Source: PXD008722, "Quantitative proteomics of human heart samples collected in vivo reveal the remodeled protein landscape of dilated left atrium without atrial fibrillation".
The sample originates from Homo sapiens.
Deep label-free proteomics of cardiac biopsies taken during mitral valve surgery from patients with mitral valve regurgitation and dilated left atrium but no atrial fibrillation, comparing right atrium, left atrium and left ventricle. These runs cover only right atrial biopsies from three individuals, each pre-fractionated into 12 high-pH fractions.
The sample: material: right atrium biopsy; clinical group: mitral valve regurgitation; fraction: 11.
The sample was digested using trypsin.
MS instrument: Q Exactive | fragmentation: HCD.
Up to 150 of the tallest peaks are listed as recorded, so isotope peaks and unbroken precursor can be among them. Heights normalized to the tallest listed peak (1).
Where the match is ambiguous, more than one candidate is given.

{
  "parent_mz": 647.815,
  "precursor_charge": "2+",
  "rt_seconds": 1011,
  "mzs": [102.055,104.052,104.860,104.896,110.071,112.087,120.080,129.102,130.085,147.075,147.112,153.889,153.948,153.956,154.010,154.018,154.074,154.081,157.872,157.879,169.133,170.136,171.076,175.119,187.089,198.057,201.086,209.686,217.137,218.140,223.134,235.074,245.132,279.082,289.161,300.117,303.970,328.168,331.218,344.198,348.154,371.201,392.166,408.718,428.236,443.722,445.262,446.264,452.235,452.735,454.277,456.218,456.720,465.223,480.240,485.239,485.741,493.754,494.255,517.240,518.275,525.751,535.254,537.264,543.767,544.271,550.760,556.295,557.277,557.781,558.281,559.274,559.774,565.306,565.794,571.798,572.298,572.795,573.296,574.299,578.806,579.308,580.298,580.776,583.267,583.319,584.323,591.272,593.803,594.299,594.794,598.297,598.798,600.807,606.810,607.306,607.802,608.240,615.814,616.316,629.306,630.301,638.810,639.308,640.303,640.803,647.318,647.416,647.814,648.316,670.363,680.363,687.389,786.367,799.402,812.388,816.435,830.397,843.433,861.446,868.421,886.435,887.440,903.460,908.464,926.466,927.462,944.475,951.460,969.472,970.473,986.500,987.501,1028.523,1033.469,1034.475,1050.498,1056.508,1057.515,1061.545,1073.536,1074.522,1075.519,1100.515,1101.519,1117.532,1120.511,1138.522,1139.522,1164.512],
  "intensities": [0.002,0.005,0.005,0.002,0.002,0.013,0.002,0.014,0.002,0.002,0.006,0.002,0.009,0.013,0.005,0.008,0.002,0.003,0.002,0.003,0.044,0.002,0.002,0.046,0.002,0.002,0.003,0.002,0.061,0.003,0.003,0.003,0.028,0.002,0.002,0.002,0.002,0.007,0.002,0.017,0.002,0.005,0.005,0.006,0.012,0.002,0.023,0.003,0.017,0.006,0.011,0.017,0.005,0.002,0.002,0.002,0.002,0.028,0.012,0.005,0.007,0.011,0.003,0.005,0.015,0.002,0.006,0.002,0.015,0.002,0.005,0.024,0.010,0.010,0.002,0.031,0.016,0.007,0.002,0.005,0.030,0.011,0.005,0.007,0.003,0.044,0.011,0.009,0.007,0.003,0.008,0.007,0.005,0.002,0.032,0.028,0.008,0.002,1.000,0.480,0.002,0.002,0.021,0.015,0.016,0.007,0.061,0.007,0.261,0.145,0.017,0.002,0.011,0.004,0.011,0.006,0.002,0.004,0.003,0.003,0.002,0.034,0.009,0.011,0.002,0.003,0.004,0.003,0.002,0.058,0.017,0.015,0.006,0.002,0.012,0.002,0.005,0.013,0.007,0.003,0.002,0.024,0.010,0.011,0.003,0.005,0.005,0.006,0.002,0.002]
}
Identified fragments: 102.055 E immonium, 104.052 M immonium, 112.087 R-NH3 immonium, 175.119 y1+, 217.137 a2+, 218.140 a2+ iso1, 245.132 b2+, 328.168 b3-CH4SO+, 331.218 y2+, 344.198 y5++, 392.166 b3+, 408.718 y6++, 428.236 y3-NH3+, 443.722 y7-NH3++, 445.262 y3+, 446.264 y3+ iso1, 452.235 y7++, 452.735 y7++ iso1, 493.754 y8-CH4SO++, 494.255 y8-CH4SO++ iso1, 517.240 y8-NH3++, 525.751 y8++, 556.295 y4-H2O+, 557.277 y4-NH3+, 558.281 y4-NH3+ iso1, 559.274 y9-CH4SO++, 559.774 y9-CH4SO++ iso1, 574.299 y4+, 591.272 y9++, 608.240 b5+, 615.814 precursor-CH4SO++, 616.316 precursor-CH4SO++ iso1, 638.810 precursor-H2O++, 639.308 precursor-H2O++ iso1, 647.814 precursor++, 648.316 precursor++ iso1, 670.363 y5-NH3+, 687.389 y5+, 786.367 b7-CH4SO+, 799.402 y6-NH3+, 816.435 y6+, 886.435 y7-NH3+, 887.440 y7-NH3+ iso1, 903.460 y7+, 986.500 y8-CH4SO+, 987.501 y8-CH4SO+ iso1, 1033.469 y8-NH3+, 1034.475 y8-NH3+ iso1, 1050.498 y8+, 1056.508 b9-CH4SO+, 1057.515 b9-CH4SO+ iso1, 1120.511 b9+, 1164.512 y9-NH3+
Peptide: LMM[Oxidation]SELENRR
Confidence: near certain
Next best: none close
Mods: oxidation on M3 | Theoretical neutral mass: 1293.6169 Da | Backbone bonds with an ion: 9 of 9 | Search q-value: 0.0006 | Protein match: Adenylate kinase 4, mitochondrial (AK4, P27144) | Protein positions: 72-81 | Taxon: Homo sapiens | Observed mass: 1293.615 Da | Order taken from the database: none